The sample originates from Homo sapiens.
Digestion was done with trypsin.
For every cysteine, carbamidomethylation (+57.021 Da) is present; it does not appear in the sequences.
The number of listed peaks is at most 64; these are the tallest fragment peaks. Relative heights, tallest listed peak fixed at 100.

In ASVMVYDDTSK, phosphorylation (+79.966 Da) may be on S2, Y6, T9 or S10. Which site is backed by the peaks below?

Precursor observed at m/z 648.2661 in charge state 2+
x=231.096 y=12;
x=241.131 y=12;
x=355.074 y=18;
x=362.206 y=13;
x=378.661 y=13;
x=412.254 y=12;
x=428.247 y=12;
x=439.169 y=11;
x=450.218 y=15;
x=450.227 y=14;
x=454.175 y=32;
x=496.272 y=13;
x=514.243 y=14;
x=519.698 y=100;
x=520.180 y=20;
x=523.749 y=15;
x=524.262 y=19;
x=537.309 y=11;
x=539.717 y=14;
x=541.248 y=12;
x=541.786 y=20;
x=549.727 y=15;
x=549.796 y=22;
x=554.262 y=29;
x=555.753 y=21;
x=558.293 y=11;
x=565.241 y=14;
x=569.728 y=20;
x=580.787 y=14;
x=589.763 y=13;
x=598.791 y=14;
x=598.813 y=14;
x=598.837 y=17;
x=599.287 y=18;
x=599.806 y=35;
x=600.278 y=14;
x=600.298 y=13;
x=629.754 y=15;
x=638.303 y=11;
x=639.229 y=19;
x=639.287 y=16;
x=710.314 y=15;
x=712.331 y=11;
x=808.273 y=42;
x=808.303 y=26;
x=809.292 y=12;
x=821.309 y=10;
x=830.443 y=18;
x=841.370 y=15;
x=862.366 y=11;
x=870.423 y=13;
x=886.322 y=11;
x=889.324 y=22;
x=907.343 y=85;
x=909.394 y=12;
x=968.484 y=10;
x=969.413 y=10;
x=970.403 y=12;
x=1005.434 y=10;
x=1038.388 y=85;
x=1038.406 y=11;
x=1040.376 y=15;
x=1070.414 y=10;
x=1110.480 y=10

Result: site Y6, ASVMVY[Phospho]DDTSK. The modification must be on Y6, not on T9, to fit y4 at 450.218 and y5 at 565.241. Y6 accounts for y8++ at 519.698, y7 at 907.343 and y8 at 1038.388, which S2 cannot do. Ion(s) y4 at 450.218 and y5 at 565.241: match for Y6, no match for S10.

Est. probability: 0.99
Peak annotations: 450.218 is y4 | 454.175 is y7++ | 519.698 is y8++ | 565.241 is y5 | 808.273 is y6 | 889.324 is y7-H2O | 907.343 is y7 | 1038.388 is y8